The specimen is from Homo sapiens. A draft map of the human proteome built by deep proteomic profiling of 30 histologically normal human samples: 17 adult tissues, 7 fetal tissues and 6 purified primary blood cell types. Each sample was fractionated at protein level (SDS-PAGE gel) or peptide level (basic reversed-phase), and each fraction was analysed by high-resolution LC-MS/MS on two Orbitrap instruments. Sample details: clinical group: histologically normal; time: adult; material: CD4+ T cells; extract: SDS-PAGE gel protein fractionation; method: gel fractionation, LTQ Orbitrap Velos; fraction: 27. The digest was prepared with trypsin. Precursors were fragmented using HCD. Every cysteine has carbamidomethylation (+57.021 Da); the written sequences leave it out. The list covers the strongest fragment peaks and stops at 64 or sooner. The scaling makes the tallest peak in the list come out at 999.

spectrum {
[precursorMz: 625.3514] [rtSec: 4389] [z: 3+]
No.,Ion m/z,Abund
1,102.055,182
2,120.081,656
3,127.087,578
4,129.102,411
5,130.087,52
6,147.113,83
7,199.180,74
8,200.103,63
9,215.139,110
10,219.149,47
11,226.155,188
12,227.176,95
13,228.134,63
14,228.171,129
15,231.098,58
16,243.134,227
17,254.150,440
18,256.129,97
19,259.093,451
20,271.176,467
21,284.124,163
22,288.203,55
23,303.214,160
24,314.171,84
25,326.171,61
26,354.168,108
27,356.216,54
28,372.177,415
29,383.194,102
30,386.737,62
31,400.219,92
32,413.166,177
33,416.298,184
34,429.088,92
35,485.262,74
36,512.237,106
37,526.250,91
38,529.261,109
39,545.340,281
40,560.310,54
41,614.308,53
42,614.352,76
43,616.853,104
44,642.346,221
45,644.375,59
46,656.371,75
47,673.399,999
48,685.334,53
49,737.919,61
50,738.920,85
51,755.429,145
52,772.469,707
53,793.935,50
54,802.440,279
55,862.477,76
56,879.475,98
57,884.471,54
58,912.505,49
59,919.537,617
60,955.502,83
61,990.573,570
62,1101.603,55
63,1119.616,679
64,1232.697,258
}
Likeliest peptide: (+43.01)-VKEEIIEAFVQELRK 0.99
Chemical formula: C84H140N22O26 | Calculated mass: 1873.0309 Da | Mass error: +0.8 ppm | Bonds covered: 13 of 14 | Protein: Vasodilator-stimulated phosphoprotein (VASP, P50552) | Residues: 362-376 | Organism: Homo sapiens
Fragment annotation: 147.113 y1, 303.214 y2, 416.298 y3, 545.340 y4, 673.399 y5, 772.469 y6, 386.737 y6²⁺, 919.537 y7, 990.573 y8, 1119.616 y9, 560.310 y9²⁺, 1232.697 y10, 616.853 y10²⁺, 737.919 y12²⁺, 802.440 y13²⁺, 271.176 b2, 400.219 b3, 529.261 b4, 642.346 b5, 755.429 b6, 884.471 b7, 955.502 b8, 129.102 y1-H2O, 130.087 y1-NH3, 656.371 y5-NH3, 1101.603 y9-H2O, 254.150 b2-NH3, 127.087 b2-H2O²⁺, 383.194 b3-NH3, 512.237 b4-NH3, 256.129 b4-H2O²⁺, 614.352 a5, 199.180 internal II-CO, 215.139 internal EI-CO, 227.176 internal II, 228.134 internal VQ, 231.098 internal EE-CO, 243.134 internal EI, 259.093 internal EE, 314.171 internal IEA, 354.168 internal EEI-H2O, 356.216 internal EII, 372.177 internal EEI, 485.262 internal EEII, 102.055 Imm-E, 120.081 Imm-F